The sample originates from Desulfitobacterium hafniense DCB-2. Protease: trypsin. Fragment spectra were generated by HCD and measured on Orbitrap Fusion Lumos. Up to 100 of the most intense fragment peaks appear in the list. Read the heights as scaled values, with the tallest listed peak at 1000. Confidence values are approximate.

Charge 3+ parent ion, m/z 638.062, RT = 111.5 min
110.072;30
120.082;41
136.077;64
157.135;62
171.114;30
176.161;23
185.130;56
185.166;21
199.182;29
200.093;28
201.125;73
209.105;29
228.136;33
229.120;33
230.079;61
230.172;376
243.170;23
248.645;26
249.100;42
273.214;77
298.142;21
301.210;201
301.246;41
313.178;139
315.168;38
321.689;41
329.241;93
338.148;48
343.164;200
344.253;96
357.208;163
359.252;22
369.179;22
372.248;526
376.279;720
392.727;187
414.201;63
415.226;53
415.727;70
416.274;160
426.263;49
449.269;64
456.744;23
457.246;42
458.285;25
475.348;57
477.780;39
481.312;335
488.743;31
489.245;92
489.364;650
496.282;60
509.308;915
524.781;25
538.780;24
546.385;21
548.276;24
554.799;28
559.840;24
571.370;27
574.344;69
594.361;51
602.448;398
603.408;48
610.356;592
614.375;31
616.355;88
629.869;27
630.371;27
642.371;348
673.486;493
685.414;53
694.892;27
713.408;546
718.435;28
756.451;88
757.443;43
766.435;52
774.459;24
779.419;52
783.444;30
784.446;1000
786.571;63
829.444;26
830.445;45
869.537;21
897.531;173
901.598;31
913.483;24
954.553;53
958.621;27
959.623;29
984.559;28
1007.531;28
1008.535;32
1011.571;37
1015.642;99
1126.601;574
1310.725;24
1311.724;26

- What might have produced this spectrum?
  (+229.16)-VSPEAALGGDIALLK(+229.16)
Reliability: almost certain, 99%
Other possibilities: n/a

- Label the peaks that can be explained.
  784.446 b6 | 376.279 y1 | 489.364 y2 | 1126.601 b10 | 713.408 b5 | 673.486 y4 | 602.448 y3 | 230.172 intact tag | 642.371 b4 | 343.164 internal LGGD | 897.531 b7 | 416.274 b2 | 1015.642 y8 | 329.241 b1 | 756.451 a6 | 201.125 internal DI-28 | 786.571 y5 | 157.135 internal AL-28 | 230.079 internal GGD | 185.130 internal AL | 685.414 a5 | 954.553 b8 | 766.435 b6-18 | 301.246 a1 | 1011.571 b9 | 229.120 internal DI | 228.136 internal LGG | 614.375 a4 | 901.598 y6 | 171.114 internal LG | 959.623 y7 13C | 958.621 y7 | 1311.724 b12 13C | 1310.725 b12 | 359.252 y1-17 | 369.179 internal PEAA | 298.142 internal PEA | 869.537 a7

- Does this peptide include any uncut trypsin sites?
  No, none.

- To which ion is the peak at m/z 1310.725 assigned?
  It is b12 at m/z 1310.725: the first 12 residues (VSPEAALGGDIA), charge 1+.

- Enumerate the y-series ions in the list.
  y1, y2, y3, y4, y5, y6, y7 and y8.